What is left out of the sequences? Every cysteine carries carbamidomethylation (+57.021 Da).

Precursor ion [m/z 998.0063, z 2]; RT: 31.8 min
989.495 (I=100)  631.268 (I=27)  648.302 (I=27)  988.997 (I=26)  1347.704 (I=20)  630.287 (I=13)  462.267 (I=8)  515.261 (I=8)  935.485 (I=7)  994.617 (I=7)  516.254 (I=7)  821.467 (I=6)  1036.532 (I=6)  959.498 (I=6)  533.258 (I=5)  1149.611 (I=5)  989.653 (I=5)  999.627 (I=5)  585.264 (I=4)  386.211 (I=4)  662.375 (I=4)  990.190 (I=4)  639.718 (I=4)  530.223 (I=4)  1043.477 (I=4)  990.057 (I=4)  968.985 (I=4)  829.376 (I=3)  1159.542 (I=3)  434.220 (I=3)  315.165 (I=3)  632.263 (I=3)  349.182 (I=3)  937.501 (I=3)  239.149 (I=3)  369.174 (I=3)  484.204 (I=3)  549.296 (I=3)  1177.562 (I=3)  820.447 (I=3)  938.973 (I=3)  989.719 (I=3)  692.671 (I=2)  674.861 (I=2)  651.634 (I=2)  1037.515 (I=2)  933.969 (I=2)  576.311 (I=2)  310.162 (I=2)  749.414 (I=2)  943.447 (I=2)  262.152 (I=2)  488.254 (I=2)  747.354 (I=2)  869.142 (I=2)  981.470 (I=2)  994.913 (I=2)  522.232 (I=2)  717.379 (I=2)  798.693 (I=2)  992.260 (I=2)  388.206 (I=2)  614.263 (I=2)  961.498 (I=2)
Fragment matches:
262.152,y2 +SR
349.182,y3 +S
462.267,y4 +L
549.296,y5 +S
662.375,y6 +L
749.414,y7 +S
820.447,y8 +A
935.485,y9 +D
1036.532,y10 +T
1149.611,y11 +I
1347.704,y13 +PT
933.969,y17++
386.211,b3 +QKE
648.302,b5 +FD
959.498,b8 +PTI
239.149,b2-H2O
369.174,b3-NH3
515.261,b4-H2O
516.254,b4-NH3
630.287,b5-H2O
631.268,b5-NH3
829.376,b7-NH3
988.997,precursor-H2O++
989.495,precursor-NH3++
Candidate: QKEFDPTITDASLSLSSR
Match confidence: confident, 99%
Chemical formula: C85H139N23O32; Precursor error: +1.2 ppm; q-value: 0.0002

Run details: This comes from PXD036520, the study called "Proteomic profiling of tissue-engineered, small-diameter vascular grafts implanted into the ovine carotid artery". The material is from Ovis aries. The peptides result from digestion with trypsin. Run on timsTOF Pro.